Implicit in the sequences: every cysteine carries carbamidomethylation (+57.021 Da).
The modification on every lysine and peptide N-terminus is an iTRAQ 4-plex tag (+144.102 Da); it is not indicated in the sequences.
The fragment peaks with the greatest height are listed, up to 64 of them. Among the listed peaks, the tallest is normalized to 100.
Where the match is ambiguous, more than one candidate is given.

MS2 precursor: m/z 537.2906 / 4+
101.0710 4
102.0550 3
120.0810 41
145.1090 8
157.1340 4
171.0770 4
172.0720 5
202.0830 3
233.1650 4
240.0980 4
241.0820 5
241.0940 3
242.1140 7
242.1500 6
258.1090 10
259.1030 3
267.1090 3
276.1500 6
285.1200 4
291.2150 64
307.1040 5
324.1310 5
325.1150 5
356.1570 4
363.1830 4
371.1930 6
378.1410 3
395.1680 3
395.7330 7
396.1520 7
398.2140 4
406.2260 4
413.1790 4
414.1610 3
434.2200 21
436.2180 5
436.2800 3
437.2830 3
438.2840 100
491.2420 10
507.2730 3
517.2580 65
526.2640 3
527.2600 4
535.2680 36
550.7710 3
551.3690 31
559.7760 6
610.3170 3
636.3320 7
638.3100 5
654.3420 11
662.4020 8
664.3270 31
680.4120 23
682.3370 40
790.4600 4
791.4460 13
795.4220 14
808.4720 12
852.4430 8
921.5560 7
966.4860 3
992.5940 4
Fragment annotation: y1 +K at 291.2150 | y2 +F at 438.2840 | y3 +L at 551.3690 | y4 +E at 680.4120 | y5 +Q at 808.4720 | y6 +I at 921.5560 | y7 +A at 992.5940 | b1 +M at 276.1500 | b2 +S at 363.1830 | b3 +A at 434.2200 | b4 +T at 535.2680 | b5 +F at 682.3370 | b6 +I at 795.4220 | b7 +G at 852.4430 | b8 +N at 966.4860 | y4-H2O at 662.4020 | y5-H2O at 790.4600 | y5-NH3 at 791.4460 | y5-H2O++ at 395.7330 | b4-H2O at 517.2580 | b5-H2O at 664.3270 | a3 at 406.2260 | a4 at 507.2730 | a5 at 654.3420 | internal-GN at 172.0720 | internal-NS at 202.0830 | internal-QE-H2O at 240.0980 | internal-GNS-H2O at 241.0940 | internal-IQ at 242.1500 | internal-QE at 258.1090 | internal-GNS at 259.1030 | internal-IQE at 371.1930 | Q immonium at 101.0710 | E immonium at 102.0550 | F immonium at 120.0810 | intact tag at 145.1090
Peptide: MSATFIGNSTAIQELFK
Certainty: 90%
Competing matches: MASTFIGNSTAIQELFK (confidence 10%)
Modifications: only the fixed ones
Elemental formula: C91[13C]6H156N22[15N]2O28S
Bond coverage: 15 of 16
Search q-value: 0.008
Observed mass: 2145.133 Da
Stretches of unproven order: S9-T10

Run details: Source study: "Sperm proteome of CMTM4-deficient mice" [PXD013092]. The sample was taken from Mus musculus. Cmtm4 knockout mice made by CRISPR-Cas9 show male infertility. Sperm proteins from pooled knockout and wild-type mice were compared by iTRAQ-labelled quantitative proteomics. Conditions of this sample: material: sperm; itraq mix: Cmtm4 knockout and wild type. Protease for the digest: trypsin. Data were collected on Q Exactive.